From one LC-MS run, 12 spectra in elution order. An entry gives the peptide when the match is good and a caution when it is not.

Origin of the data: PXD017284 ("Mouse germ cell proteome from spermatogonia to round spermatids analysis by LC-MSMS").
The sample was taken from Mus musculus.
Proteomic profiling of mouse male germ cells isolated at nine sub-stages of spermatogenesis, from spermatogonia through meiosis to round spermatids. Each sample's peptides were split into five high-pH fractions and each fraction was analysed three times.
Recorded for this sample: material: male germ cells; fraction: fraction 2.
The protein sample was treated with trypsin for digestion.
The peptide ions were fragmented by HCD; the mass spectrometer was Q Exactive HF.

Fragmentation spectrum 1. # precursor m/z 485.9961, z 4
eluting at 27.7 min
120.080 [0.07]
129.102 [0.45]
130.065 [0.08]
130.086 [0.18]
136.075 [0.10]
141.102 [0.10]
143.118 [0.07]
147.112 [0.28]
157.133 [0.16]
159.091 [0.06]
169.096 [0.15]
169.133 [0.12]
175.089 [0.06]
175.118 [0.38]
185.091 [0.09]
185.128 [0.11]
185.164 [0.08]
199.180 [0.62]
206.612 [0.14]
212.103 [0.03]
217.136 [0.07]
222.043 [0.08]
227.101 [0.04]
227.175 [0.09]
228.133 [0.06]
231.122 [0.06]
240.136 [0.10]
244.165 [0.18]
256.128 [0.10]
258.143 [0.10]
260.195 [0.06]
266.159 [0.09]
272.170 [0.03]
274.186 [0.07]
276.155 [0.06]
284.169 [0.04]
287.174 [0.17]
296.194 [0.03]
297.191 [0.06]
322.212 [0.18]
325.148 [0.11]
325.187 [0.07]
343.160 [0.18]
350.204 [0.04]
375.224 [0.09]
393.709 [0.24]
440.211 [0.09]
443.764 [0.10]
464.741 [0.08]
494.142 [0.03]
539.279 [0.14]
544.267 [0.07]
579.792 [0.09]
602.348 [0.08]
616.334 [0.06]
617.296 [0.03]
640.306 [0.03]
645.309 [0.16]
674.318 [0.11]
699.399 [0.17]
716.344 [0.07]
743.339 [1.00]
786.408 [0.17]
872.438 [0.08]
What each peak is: 129.102 (y1-H2O), 147.112 (y1), 130.086 (y1-NH3), 343.160 (b4), 645.309 (y11^2), 169.096 (b2), 539.279 (b6), 325.148 (b4-H2O), 141.102 (a2), 258.143 (y2-H2O), 256.128 (b3), 440.211 (b5), 579.792 (y10^2), 130.065 (y2-NH3^2), 872.438 (y7), 544.267 (y9^2), 276.155 (y2), 228.133 (a3)
Possible identities:
1. PASSPVIMASQTTHKEEK (0.99)
Molecular formula: C82H137N23O29S
Precursor mass error: -6.2 ppm
Intensity explained: 30%
Bonds covered: 11 of 17
Source protein: Coatomer subunit beta' (Copb2, O55029)
Precursor neutral mass: 1939.955 Da

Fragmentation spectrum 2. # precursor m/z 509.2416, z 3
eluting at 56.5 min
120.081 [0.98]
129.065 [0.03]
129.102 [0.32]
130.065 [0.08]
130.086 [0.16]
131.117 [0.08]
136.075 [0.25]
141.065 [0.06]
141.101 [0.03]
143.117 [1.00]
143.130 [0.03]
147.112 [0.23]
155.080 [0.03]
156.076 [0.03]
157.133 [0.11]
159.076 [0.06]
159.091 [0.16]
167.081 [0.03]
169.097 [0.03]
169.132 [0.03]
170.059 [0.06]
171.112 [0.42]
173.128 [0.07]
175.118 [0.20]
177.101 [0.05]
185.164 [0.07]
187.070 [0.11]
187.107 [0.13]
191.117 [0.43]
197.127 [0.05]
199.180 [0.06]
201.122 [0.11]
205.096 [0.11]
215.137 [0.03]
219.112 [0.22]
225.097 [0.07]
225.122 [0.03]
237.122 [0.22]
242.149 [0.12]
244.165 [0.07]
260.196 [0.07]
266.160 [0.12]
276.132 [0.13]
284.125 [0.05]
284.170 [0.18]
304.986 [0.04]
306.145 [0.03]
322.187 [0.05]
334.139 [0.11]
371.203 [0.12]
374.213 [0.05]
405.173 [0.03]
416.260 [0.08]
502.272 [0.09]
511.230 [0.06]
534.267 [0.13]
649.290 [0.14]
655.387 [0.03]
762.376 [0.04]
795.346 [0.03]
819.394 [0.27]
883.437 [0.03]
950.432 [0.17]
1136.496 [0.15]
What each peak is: 143.117 (a2), 120.081 (immonium F), 191.117 (internal AF-CO), 171.112 (b2), 129.102 (y1-H2O), 819.394 (y7), 136.075 (immonium Y), 147.112 (y1), 219.112 (internal AF), 284.170 (y2), 950.432 (y8), 130.086 (y1-NH3), 1136.496 (y10), 649.290 (y5), 534.267 (y4), 276.132 (internal AFG), 242.149 (b3), 371.203 (y3), 266.160 (y2-H2O), 187.070 (internal GE), 205.096 (internal FG), 334.139 (internal FGE), 225.097 (internal SH), 159.076 (internal GE-CO), 177.101 (y3-H2O^2), 762.376 (y6), 405.173 (internal AFGE)
Possible identities:
1. AVAFGEMGLDYSHK as its M+1 isotope (0.99)
Molecular formula: C68H101N17O21S
Intensity explained: 72%
Bonds covered: 11 of 13
Source protein: MKIAA0218 protein (Tatdn2, Q571H2)
Precursor neutral mass: 1524.703 Da (M+1 peak)

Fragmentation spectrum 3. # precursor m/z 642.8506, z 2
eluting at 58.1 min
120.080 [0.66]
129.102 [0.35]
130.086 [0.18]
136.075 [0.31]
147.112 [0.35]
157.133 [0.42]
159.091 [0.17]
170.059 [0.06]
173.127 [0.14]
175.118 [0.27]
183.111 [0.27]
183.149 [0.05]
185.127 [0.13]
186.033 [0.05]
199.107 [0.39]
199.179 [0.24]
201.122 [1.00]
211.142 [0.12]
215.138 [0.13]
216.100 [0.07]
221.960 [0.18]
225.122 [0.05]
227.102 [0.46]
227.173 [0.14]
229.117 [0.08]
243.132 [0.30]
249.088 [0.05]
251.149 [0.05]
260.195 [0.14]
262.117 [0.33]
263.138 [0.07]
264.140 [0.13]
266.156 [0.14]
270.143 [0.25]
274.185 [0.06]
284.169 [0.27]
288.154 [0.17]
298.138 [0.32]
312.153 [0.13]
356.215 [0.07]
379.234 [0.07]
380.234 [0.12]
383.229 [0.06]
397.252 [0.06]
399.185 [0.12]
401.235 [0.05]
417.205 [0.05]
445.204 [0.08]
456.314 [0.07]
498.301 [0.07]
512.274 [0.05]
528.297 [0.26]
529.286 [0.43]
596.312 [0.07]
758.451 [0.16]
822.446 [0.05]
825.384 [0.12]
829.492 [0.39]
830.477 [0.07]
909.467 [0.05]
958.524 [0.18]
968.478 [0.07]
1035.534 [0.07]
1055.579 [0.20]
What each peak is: 201.122 (a2), 120.080 (immonium F), 829.492 (y7), 147.112 (y1), 129.102 (y1-H2O), 298.138 (internal PEA), 284.169 (y2), 528.297 (y9^2), 1055.579 (y9), 958.524 (y8), 130.086 (y1-NH3), 758.451 (y6), 445.204 (internal PEAF), 229.117 (b2), 498.301 (y4), 397.252 (y3)
Possible identities:
1. EVPEAFLTLHK as its M+1 isotope (0.99)
Molecular formula: C60H94N14O17
Intensity explained: 39%
Bonds covered: 8 of 10
Source protein: Alpha-ketoglutarate-dependent dioxygenase FTO (Fto, Q8BGW1)
Precursor neutral mass: 1283.687 Da (M+1 peak)

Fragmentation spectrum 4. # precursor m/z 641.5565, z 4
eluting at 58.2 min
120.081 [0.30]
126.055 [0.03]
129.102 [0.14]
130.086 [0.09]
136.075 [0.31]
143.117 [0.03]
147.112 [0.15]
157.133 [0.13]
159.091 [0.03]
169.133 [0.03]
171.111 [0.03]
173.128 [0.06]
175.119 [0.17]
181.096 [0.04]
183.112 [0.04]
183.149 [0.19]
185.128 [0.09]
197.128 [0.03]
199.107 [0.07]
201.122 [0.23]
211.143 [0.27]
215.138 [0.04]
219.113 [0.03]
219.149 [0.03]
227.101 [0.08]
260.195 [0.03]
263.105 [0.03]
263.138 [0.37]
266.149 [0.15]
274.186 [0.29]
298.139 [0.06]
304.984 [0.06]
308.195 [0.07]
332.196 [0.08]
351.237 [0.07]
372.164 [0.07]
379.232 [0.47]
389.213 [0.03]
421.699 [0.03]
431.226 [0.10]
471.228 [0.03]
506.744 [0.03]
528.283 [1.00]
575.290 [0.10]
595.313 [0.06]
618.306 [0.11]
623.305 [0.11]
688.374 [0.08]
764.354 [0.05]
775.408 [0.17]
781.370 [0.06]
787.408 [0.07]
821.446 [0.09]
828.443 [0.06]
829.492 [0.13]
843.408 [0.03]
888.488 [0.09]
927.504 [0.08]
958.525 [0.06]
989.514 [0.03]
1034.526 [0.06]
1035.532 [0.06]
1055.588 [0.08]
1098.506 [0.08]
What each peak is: 274.186 (y2), 775.408 (y6), 175.119 (y1), 575.290 (y4), 888.488 (y7), 688.374 (y5), 372.164 (b6^2), 1035.532 (y8), 764.354 (b15^2), 159.091 (immonium W), 421.699 (b7^2), 389.213 (y3), 471.228 (b8^2), 506.744 (b9^2)
Possible identities:
1. HPDQQHVVATGGQDGM(ox)LSIWDVR as its M+1 isotope (0.99)
Molecular formula: C109H168N34O36S
Intensity explained: 17%
Bonds covered: 12 of 22
Source protein: Nucleoporin Nup43 (Nup43, P59235)
Precursor neutral mass: 2562.197 Da (M+1 peak)

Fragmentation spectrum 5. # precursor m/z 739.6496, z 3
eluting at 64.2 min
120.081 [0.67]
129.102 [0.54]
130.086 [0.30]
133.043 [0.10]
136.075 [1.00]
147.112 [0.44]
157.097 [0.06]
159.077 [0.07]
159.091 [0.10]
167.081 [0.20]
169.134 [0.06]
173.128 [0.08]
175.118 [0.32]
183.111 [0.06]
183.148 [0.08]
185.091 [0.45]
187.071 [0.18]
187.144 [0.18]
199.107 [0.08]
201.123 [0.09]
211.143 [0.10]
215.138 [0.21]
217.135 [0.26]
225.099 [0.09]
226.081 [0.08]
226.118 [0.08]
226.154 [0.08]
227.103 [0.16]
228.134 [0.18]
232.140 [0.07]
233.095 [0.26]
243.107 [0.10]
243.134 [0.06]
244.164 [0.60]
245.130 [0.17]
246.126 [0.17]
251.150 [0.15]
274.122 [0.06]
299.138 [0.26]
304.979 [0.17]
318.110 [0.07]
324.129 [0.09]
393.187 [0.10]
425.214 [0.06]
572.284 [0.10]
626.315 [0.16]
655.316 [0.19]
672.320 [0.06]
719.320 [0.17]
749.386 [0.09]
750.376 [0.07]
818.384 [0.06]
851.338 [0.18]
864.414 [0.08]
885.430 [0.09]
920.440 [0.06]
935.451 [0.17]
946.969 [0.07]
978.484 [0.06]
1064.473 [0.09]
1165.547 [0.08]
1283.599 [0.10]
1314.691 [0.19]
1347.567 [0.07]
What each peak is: 136.075 (immonium Y), 120.081 (immonium F), 175.118 (y1), 233.095 (a2), 655.316 (y5-CH4SO), 851.338 (b8-H2O), 719.320 (y5), 393.187 (internal PSHA), 572.284 (y4), 885.430 (y7-CH4SO), 1064.473 (y8), 818.384 (y6), 425.214 (y3)
Possible identities:
1. EMTDPSHAPVSDMVM(ox)FSYR as its M+1 isotope (0.85)
Molecular formula: C94H142N24O32S3
Intensity explained: 30%
Bonds covered: 6 of 18
Source protein: Bifunctional polynucleotide phosphatase/kinase (Pnkp, Q9JLV6)
Precursor neutral mass: 2215.927 Da (M+1 peak)

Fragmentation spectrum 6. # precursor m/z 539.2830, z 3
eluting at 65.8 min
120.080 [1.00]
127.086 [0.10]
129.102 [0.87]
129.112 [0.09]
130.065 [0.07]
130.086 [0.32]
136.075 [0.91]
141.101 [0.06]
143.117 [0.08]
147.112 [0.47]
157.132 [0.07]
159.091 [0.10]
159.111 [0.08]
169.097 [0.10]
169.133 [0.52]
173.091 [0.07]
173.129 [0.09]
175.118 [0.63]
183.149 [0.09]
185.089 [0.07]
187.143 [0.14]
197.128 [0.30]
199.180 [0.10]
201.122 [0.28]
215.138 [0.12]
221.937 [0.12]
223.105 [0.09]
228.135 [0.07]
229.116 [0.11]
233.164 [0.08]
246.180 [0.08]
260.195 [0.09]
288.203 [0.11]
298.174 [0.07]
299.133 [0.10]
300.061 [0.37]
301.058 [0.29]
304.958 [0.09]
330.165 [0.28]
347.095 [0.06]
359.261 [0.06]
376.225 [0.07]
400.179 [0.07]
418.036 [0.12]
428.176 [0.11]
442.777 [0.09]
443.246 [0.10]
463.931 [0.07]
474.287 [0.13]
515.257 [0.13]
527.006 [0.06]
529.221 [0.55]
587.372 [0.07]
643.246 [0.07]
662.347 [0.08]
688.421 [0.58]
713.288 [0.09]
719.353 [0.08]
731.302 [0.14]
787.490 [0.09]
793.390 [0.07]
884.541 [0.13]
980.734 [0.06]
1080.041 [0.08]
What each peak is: 129.102 (y1-H2O), 688.421 (y6), 529.221 (b5), 147.112 (y1), 130.086 (y1-NH3), 330.165 (internal TID), 731.302 (b7), 884.541 (y8), 474.287 (y4), 428.176 (internal PSNE), 299.133 (internal PSN), 443.246 (internal TIDL), 787.490 (y7), 442.777 (y8^2), 713.288 (b7-H2O), 246.180 (y2), 587.372 (y5), 400.179 (b4), 643.246 (b6-NH3), 298.174 (internal PVT), 359.261 (y3)
Possible identities:
1. TPSNEMAPVTIDLVK as its M+1 isotope (0.99)
Molecular formula: C70H119N17O24S
Intensity explained: 38%
Bonds covered: 10 of 14
Source protein: PAX3- and PAX7-binding protein 1 (Paxbp1, P58501)
Precursor neutral mass: 1614.827 Da (M+1 peak)

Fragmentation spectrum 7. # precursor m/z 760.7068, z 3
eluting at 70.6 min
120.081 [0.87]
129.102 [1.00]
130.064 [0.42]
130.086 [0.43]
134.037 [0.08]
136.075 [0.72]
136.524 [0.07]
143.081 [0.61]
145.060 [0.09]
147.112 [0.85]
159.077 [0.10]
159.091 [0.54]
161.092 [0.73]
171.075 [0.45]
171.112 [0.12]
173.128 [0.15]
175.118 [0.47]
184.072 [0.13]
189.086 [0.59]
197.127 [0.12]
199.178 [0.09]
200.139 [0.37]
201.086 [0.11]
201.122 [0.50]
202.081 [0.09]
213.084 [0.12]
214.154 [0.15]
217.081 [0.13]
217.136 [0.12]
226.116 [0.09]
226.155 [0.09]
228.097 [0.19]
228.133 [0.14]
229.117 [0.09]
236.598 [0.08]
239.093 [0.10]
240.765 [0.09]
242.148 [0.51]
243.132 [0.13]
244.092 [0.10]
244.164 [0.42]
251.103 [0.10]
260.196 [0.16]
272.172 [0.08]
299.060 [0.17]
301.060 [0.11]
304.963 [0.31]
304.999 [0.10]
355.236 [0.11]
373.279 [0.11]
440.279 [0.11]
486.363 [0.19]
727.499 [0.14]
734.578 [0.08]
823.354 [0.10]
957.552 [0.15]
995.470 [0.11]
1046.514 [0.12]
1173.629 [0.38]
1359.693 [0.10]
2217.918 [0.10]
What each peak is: 129.102 (y1-H2O), 147.112 (y1), 161.092 (a2), 189.086 (b2), 159.091 (immonium W), 171.075 (b2-H2O), 130.086 (y1-NH3), 1173.629 (y10), 228.097 (b3-H2O), 486.363 (y4), 260.196 (y2), 957.552 (y8), 727.499 (y6), 184.072 (internal GGS-H2O), 373.279 (y3), 202.081 (internal GGS)
Possible identities:
1. STGGSGSGSKNWSEDDLQLLIK as its M+1 isotope (0.90)
Molecular formula: C96H155N27O37
Intensity explained: 41%
Bonds covered: 8 of 21
Source protein: DnaJ homolog subfamily C member 2 (Dnajc2, P54103)
Precursor neutral mass: 2279.099 Da (M+1 peak)

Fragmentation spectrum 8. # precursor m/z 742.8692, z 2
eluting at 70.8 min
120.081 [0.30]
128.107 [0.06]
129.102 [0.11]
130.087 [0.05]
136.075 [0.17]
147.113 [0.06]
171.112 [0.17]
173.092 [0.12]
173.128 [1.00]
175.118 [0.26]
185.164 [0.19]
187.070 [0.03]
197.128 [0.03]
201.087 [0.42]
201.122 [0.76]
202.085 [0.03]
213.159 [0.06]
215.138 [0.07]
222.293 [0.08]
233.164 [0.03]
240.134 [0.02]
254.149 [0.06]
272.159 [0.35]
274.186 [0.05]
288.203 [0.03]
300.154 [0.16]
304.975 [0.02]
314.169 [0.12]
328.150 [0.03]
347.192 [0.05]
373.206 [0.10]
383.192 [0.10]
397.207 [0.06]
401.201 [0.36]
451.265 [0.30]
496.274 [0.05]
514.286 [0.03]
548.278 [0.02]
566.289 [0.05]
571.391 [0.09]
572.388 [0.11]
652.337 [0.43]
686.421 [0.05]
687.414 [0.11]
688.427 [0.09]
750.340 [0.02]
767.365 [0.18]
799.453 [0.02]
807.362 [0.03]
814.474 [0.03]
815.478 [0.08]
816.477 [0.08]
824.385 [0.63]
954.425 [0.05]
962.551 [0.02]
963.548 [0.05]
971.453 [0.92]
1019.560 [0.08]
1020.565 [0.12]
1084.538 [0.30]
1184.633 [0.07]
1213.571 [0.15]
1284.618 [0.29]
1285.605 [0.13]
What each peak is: 173.128 (a2), 971.453 (y8), 201.122 (b2), 824.385 (y7), 652.337 (y5), 201.087 (internal AE), 401.201 (b4), 272.159 (b3), 120.081 (immonium F), 451.265 (y3), 1084.538 (y9), 1284.618 (y11), 175.118 (y1), 767.365 (y6), 171.112 (internal VA), 136.075 (immonium Y), 300.154 (internal VAE), 1213.571 (y10), 173.092 (internal AE-CO), 314.169 (internal AEI), 373.206 (a4), 383.192 (b4-H2O), 254.149 (b3-H2O), 496.274 (b5-H2O), 954.425 (y8-NH3), 807.362 (y7-NH3), 514.286 (b5), 288.203 (y2), 548.278 (y4-NH3), 750.340 (y6-NH3)
Possible identities:
1. TVAEIFGN(deam)SNYLR (0.70)
2. TVAEIFGNSN(deam)YLR (0.30)
Source protein: 26S proteasome non-ATPase regulatory subunit 5 (Psmd5, Q8BJY1)
Precursor neutral mass: 1483.724 Da

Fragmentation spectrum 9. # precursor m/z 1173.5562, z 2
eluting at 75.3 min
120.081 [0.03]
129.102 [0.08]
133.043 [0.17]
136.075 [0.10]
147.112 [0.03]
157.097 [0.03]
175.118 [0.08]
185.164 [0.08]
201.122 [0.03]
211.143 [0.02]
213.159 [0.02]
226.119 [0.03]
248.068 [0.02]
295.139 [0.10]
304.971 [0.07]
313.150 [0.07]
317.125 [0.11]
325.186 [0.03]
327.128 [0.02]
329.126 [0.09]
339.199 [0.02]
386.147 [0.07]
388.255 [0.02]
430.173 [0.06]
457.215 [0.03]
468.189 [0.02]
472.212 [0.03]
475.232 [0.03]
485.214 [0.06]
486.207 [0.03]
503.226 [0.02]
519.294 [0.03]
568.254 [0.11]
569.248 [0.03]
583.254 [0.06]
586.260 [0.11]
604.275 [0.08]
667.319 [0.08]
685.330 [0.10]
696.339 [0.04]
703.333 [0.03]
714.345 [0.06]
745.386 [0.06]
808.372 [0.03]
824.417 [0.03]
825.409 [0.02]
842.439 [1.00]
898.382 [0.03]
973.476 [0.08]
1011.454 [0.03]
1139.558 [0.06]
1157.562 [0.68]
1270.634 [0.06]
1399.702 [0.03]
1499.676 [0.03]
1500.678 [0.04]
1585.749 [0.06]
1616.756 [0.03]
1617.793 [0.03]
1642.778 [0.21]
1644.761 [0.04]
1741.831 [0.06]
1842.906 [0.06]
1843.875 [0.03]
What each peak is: 842.439 (y7), 1157.562 (y10), 1642.778 (y15), 133.043 (immonium C(cam)), 317.125 (b3), 586.260 (b6-H2O), 685.330 (b7-H2O), 973.476 (y8), 129.102 (a2), 604.275 (b6), 386.147 (b4-H2O), 745.386 (y6), 1139.558 (y10-H2O), 1270.634 (y11), 485.214 (b5-H2O), 1842.906 (y17), 1741.831 (y16), 1585.749 (y14), 583.254 (internal PPEMQ), 696.339 (internal PPEMQL), 824.417 (y7-H2O), 703.333 (b7), 475.232 (a5), 147.112 (y1), 519.294 (y4), 157.097 (b2), 201.122 (internal VT), 1399.702 (y12), 388.255 (y3), 825.409 (y7-NH3), 503.226 (b5), 248.068 (internal C(cam)S), 211.143 (internal IP)
Possible identities:
1. GVC(cam)SVTVGGEEIPSMPPEMQLK as its M+1 isotope (0.99)
Molecular formula: C99H165N25O34S3
Intensity explained: 71%
Bonds covered: 15 of 21
Source protein: Glomulin (Glmn, Q8BZM1)
Precursor neutral mass: 2345.098 Da (M+1 peak)

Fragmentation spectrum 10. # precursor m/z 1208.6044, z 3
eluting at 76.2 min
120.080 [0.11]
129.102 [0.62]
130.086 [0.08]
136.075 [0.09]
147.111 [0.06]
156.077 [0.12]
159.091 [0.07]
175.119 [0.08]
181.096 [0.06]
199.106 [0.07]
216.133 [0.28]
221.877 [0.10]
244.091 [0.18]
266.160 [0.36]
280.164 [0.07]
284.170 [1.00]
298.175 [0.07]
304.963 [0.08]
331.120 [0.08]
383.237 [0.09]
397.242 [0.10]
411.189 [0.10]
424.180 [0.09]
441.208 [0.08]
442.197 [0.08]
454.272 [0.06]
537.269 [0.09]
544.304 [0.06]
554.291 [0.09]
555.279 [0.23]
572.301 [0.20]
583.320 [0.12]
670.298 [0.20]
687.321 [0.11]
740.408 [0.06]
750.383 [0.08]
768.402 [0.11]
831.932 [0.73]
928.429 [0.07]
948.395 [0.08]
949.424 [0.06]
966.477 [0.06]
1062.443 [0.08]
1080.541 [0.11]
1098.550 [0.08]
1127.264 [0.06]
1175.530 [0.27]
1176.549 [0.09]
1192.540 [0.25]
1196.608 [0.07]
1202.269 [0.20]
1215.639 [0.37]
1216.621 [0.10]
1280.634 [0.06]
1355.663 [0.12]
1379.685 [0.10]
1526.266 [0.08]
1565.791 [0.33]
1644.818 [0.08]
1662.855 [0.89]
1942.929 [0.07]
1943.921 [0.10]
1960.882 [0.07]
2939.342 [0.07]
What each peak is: 284.170 (y2), 1662.855 (y16), 831.932 (y16^2), 129.102 (y1-H2O), 1215.639 (y23^2), 266.160 (y2-H2O), 1565.791 (y15), 216.133 (internal SK), 1175.530 (b10-NH3), 1192.540 (b10), 555.279 (b5-NH3), 572.301 (b5), 670.298 (b6-NH3), 1202.269 (parent-NH3^3), 244.091 (b2), 1355.663 (y13), 583.320 (y5), 687.321 (b6), 1080.541 (y10-H2O), 120.080 (immonium F), 397.242 (internal PTVV), 1943.921 (b17-NH3 M+1), 383.237 (y3), 136.075 (immonium Y), 554.291 (b5-H2O), 1062.443 (b9-NH3), 1098.550 (y10), 948.395 (b8-NH3), 442.197 (b4-NH3), 441.208 (b4-H2O), 331.120 (b3), 130.086 (y1-NH3), 1942.929 (b17-NH3), 280.164 (internal PTV-H2O), 298.175 (internal PTV), 199.106 (internal PT), 928.429 (y8), 181.096 (internal PT-H2O), 1280.634 (y12-H2O), 544.304 (a5), 454.272 (y4), 147.111 (y1)
Possible identities:
1. QDSKLDYDNIPTVVFSHPPIGTVGLTEDEAVHK as its M+2 isotope (0.90)
Molecular formula: C161H249N41O54
Intensity explained: 82%
Bonds covered: 15 of 32
Source protein: Glutathione reductase, mitochondrial (Gsr, P47791)
Precursor neutral mass: 3622.791 Da (M+2 peak)

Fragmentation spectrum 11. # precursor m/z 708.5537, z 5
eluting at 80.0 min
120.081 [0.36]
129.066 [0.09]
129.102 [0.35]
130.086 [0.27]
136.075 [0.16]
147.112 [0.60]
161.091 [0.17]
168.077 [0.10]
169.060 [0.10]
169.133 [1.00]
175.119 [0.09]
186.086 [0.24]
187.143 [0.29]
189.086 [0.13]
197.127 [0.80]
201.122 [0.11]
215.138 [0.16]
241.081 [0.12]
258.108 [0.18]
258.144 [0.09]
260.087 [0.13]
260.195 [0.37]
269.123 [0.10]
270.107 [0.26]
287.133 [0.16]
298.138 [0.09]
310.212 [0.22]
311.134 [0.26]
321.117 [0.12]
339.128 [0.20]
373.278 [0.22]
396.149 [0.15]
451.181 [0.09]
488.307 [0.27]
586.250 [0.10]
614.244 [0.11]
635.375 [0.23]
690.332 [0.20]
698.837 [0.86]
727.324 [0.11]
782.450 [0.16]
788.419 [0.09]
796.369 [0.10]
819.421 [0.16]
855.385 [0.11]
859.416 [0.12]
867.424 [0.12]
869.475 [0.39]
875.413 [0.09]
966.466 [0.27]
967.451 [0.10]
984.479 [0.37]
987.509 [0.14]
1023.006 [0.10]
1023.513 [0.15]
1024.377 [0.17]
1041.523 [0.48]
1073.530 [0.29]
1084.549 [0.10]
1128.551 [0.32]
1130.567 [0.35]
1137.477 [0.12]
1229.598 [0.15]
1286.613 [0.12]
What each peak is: 147.112 (y1), 120.081 (immonium F), 129.102 (y1-H2O), 1073.530 (y18^2), 488.307 (y4), 130.086 (y1-NH3), 966.466 (y16^2), 310.212 (internal PVL), 161.091 (a2), 136.075 (immonium Y), 1023.513 (y17^2 M+1), 189.086 (b2), 859.416 (y14^2), 614.244 (b5), 855.385 (b7), 727.324 (b6), 586.250 (a5), 1084.549 (y9), 1023.006 (y17^2), 451.181 (b4), 258.144 (y2-H2O)
Possible identities:
1. TSFDYLQEVPVLTLDVNEDFKDKHESLVEK as its M+1 isotope (0.90)
Molecular formula: C159H245N37O54
Intensity explained: 29%
Bonds covered: 12 of 29
Source protein: Deoxycytidine kinase (Dck, P43346)
Precursor neutral mass: 3537.732 Da (M+1 peak)

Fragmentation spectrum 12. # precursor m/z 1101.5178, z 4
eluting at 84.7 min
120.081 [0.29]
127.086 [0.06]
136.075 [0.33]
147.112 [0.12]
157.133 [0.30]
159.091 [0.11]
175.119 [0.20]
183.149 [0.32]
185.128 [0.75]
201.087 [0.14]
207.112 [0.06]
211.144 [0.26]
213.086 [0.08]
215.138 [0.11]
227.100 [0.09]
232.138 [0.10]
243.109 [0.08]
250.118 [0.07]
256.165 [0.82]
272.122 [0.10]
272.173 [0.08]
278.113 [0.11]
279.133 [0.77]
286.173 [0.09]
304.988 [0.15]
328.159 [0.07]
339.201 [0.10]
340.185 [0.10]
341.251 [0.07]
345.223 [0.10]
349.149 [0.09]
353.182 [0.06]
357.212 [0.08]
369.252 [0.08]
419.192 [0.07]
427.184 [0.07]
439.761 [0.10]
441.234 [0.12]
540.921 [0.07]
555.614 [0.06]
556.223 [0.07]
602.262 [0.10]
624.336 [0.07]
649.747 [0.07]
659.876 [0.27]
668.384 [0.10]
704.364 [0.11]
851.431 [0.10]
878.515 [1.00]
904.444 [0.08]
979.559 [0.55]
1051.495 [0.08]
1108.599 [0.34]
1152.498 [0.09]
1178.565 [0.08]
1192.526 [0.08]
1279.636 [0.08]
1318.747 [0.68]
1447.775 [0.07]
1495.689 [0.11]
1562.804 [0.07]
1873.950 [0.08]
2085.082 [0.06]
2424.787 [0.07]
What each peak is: 878.515 (y8), 256.165 (b3), 185.128 (b2), 1318.747 (y12), 979.559 (y9), 1108.599 (y10), 183.149 (internal PL-CO), 157.133 (a2), 659.876 (y12^2), 211.144 (internal PL), 175.119 (y1), 201.087 (internal EA), 441.234 (internal PLET), 159.091 (immonium W), 215.138 (internal LT), 439.761 (y8^2), 232.138 (y2), 340.185 (internal EPL), 272.122 (internal EAA), 345.223 (y3), 668.384 (y6), 227.100 (internal EP), 286.173 (internal ALT), 1873.950 (y17), 213.086 (internal DP), 1192.526 (y31^3), 243.109 (internal NQ), 369.252 (b4), 1447.775 (y13), 1562.804 (y14), 341.251 (a4), 624.336 (b7-NH3), 556.223 (internal PDVDE)
Possible identities:
1. ALALTGNQGIEAAMDWLM(ox)EHEDDPDVDEPLETPLSHVLGR as its M+2 isotope (0.45)
2. ALALTGNQGIEAAM(ox)DWLMEHEDDPDVDEPLETPLSHVLGR as its M+2 isotope (0.40)
Source protein: UBX domain-containing protein 1 (Ubxn1, Q922Y1)
Precursor neutral mass: 4402.042 Da (M+2 peak)